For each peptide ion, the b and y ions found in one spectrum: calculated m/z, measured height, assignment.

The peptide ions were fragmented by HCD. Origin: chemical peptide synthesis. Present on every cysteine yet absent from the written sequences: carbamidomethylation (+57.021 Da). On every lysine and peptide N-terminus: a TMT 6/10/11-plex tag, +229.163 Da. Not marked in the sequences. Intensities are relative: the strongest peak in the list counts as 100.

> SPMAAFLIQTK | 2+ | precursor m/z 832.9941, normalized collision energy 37
- [317.202,100] [b1]
- [376.276,49] [y1]
- [414.255,2] [b2]
- [477.323,50] [y2]
- [545.295,26] [b3]
- [605.382,70] [y3]
- [616.333,42] [b4]
- [674.897,3] [y10(2+)]
- [687.370,49] [b5]
- [718.466,52] [y4]
- [831.550,34] [y5]
- [834.438,60] [b6]
- [947.522,61] [b7]
- [978.619,35] [y6]
- [1049.656,27] [y7]
- [1060.606,37] [b8]
- [1120.693,17] [y8]
- [1188.665,14] [b9]
- [1251.733,7] [y9]
- [1289.713,6] [b10]
- [1348.786,52] [y10]

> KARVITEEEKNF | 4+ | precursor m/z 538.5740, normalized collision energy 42
- [166.086,80] [y1]
- [272.194,62] [b3(3+)]
- [280.129,17] [y2]
- [294.218,20] [b1(2+)]
- [305.216,19] [b4(3+)]
- [329.736,15] [b2(2+)]
- [342.911,15] [b5(3+)]
- [376.594,19] [b6(3+)]
- [407.787,48] [b3(2+)]
- [419.608,90] [b7(3+)]
- [462.622,68] [b8(3+)]
- [505.636,36] [b9(3+)]
- [513.863,17] [b5(2+)]
- [564.387,29] [b6(2+)]
- [587.428,7] [b1]
- [624.722,40] [b10(3+)]
- [628.908,100] [b7(2+)]
- [637.387,54] [y3]
- [662.737,11] [b11(3+)]
- [693.429,88] [b8(2+)]
- [757.951,60] [b9(2+)]
- [895.472,8] [y5]

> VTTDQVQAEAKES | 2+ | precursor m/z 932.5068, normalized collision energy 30
- [329.239,65] [b1]
- [430.286,24] [b2]
- [531.334,10] [b3]
- [592.350,20] [y3]
- [646.361,100] [b4]
- [663.387,40] [y4]
- [774.419,34] [b5]
- [792.430,18] [y5]
- [815.464,60] [b11(2+)]
- [863.467,27] [y6]
- [873.488,32] [b6]
- [879.986,83] [b12(2+)]
- [991.526,33] [y7]
- [1001.547,19] [b7]
- [1072.584,12] [b8]
- [1090.594,17] [y8]
- [1201.626,22] [b9]
- [1218.653,38] [y9]
- [1272.663,5] [b10]
- [1333.680,8] [y10]
- [1434.727,6] [y11]
- [1535.775,17] [y12]

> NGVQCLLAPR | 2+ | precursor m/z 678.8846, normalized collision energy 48
- [175.119,49] [y1]
- [272.172,56] [y2]
- [343.209,23] [y3]
- [344.213,42] [b1]
- [401.235,72] [b2]
- [456.293,16] [y4]
- [500.303,100] [b3]
- [569.377,9] [y5]
- [628.362,79] [b4]
- [788.392,58] [b5]
- [857.466,7] [y7]
- [901.476,14] [b6]
- [956.535,1] [y8]
- [1013.556,7] [y9]
- [1014.560,5] [b7]

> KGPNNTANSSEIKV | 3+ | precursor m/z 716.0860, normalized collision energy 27
- [294.218,9] [b1(2+)]
- [428.276,16] [b4(2+)]
- [475.344,45] [y2]
- [485.298,23] [b5(2+)]
- [535.822,73] [b6(2+)]
- [571.340,100] [b7(2+)]
- [587.428,16] [b1]
- [588.428,41] [y3]
- [628.362,96] [b8(2+)]
- [671.878,75] [b9(2+)]
- [779.915,65] [b11(2+)]
- [780.415,50] [y13(2+)]
- [804.503,31] [y5]
- [836.457,28] [b12(2+)]
- [891.535,31] [y6]
- [1005.578,38] [y7]
- [1076.615,18] [y8]

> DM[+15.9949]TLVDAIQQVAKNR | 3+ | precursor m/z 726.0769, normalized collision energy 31
- [628.885,100] [y9(2+)]
- [792.475,40] [y12(2+)]
- [920.460,40] [b6]
- [991.497,20] [b7]

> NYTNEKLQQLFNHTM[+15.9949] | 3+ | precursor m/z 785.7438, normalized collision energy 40
- [166.053,34] [y1]
- [267.101,23] [y2]
- [344.213,34] [b1]
- [404.160,12] [y3]
- [507.276,22] [b2]
- [518.203,3] [y4]
- [604.837,75] [b6(2+)]
- [608.324,16] [b3]
- [661.379,44] [b7(2+)]
- [722.367,15] [b4]
- [725.409,100] [b8(2+)]
- [789.438,98] [b9(2+)]
- [845.980,40] [b10(2+)]
- [851.410,19] [b5]
- [919.514,11] [b11(2+)]
- [976.536,21] [b12(2+)]
- [1321.752,2] [b7]

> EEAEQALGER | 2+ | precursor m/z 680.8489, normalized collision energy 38
- [175.119,100] [y1]
- [304.162,3] [y2]
- [359.213,31] [b1]
- [361.183,11] [y3]
- [474.267,7] [y4]
- [488.255,29] [b2]
- [545.304,8] [y5]
- [559.292,21] [b3]
- [673.363,18] [y6]
- [688.335,33] [b4]
- [802.405,4] [y7]
- [816.394,25] [b5]
- [873.442,14] [y8]
- [887.431,28] [b6]
- [1000.515,9] [b7]
- [1002.485,11] [y9]
- [1057.536,5] [b8]
- [1186.579,10] [b9]

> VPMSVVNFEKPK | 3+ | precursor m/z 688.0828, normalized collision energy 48
- [329.239,87] [b1]
- [376.276,33] [y1]
- [415.797,5] [y3(2+)]
- [426.291,7] [b2]
- [473.328,100] [y2]
- [480.318,2] [y4(2+)]
- [553.852,3] [y5(2+)]
- [557.332,10] [b3]
- [644.364,23] [b4]
- [660.408,2] [y7(2+)]
- [743.432,11] [b5]
- [830.586,5] [y3]
- [842.501,3] [b6]
- [956.544,3] [b7]
- [959.629,3] [y4]
- [1106.697,2] [y5]
- [1220.740,3] [y6]
- [1319.809,1] [y7]

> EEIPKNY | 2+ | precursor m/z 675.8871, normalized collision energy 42
- [359.213,27] [b1]
- [432.263,1] [y5(2+)]
- [488.255,100] [b2]
- [528.329,6] [b5(2+)]
- [585.350,7] [b6(2+)]
- [601.339,45] [b3]
- [653.382,9] [y3]
- [698.392,3] [b4]
- [750.435,67] [y4]
- [863.519,7] [y5]
- [992.561,6] [y6]

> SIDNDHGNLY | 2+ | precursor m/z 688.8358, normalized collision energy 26
- [295.165,2] [y2]
- [456.225,11] [b6(2+)]
- [484.735,18] [b7(2+)]
- [541.757,100] [b8(2+)]
- [545.313,8] [b3]
- [598.299,85] [b9(2+)]
- [603.289,4] [y5]
- [659.356,2] [b4]
- [774.383,20] [b5]
- [832.358,3] [y7]
- [911.442,11] [b6]
- [968.464,4] [b7]